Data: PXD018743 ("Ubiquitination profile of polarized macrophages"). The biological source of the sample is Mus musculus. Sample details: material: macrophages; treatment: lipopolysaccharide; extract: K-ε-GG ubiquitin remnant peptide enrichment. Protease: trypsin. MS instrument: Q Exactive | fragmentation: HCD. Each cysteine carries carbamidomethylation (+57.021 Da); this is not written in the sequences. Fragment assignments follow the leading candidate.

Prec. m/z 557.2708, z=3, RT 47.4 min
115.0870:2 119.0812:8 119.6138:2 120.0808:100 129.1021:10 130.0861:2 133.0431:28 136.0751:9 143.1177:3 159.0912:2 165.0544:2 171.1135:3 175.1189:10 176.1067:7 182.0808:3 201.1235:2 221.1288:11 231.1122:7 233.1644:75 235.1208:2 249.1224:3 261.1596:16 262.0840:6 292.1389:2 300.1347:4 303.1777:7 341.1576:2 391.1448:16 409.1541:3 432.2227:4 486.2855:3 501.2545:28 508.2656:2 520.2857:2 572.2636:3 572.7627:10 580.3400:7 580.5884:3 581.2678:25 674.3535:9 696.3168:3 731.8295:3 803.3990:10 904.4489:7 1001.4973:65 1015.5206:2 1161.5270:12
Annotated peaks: 120.0808: Imm-F; 233.1644: a2+; 1001.4973: y7+; 133.0431: Imm-C(cam); 501.2545: y7++; 581.2678: y8++; 391.1448: internal FTC-H2O; 261.1596: b2+; 1161.5270: y8+; 221.1288: internal FT-CO; 803.3990: y5+; 175.1189: y1+; 674.3535: y4+; 303.1777: y2+; 231.1122: internal FT-H2O; 904.4489: y6+; 262.0840: internal TC; 432.2227: y3+; 572.2636: y8-H2O++; 249.1224: internal FT; 696.3168: y10-H2O++; 409.1541: internal FTC
Hits:
  FIFTCPTEK[GG]EQR, probability 99%
Modified residues: a diglycine remnant of ubiquitin on K9
Monoisotopic mass: 1668.7930 Da
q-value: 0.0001
Taxon: Mus musculus
Residues whose order the peaks leave open: F1-I2, F3-T4